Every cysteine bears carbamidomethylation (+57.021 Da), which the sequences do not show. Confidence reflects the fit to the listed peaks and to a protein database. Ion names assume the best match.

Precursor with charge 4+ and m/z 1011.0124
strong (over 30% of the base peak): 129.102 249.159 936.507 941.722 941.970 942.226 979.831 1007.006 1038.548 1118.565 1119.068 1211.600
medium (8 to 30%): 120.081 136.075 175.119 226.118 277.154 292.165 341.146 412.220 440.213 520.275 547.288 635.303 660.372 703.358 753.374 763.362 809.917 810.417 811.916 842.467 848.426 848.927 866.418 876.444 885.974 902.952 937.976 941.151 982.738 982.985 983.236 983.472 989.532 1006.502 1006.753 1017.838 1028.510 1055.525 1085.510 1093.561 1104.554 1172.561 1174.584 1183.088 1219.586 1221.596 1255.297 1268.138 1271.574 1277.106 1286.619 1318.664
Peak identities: y1+ +R (175.119) | y16++ (842.467) | y17++ +S (885.974) | y18++ +T (936.507) | y20++ +GF (1038.548) | y21++ +C (1118.565) | y22++ +E (1183.088) | y23++ +G (1211.600) | y24++ +L (1268.138) | y25++ +T (1318.664) | y27+++ +GK (941.151) | y29+++ +DD (1017.838) | y30+++ +L (1055.525) | y35+++ (1255.297) | y35++++ (941.722) | b2+ +LY (277.154) | b4+ +KD (520.275) | b5+ +D (635.303) | b6+ +Q (763.362) | b7+ +L (876.444) | b8+ +L (989.532) | b9+ +D (1104.554) | b10+ +D (1219.586) | b13++ +GKT (753.374) | b14++ +L (809.917) | b16++ +GE (902.952) | y22-NH3++ (1174.584) | a2+ (249.159) | parent-NH3++++ (1006.502) | PQ internal (226.118) | YK internal (292.165) | imm. F (120.081) | imm. Y (136.075) | b14++ isotope (810.417) | y35++++ isotope (941.970) | y35++++ 2nd isotope (942.226) | parent-NH3++++ isotope (1006.753) | parent-NH3++++ 2nd isotope (1007.006) | y21++ isotope (1119.068)
Candidates, best first:
1. LYKDDQLLDDGKTLGECGFTSQTARPQAPATVGLAFR with an M+1 precursor [fairly high, 90%]
Modifications: only the fixed ones
Share of listed intensity explained: 65%
Cleavages seen: 18 of 36
Protein match: Elongin-B (ELOB, Q15370)
Organism: Homo sapiens
Observed mass: 4040.020 Da (M+1 peak)

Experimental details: The sample was prepared from Homo sapiens. Proteins were subjected to digestion with trypsin. Fragmentation method: HCD.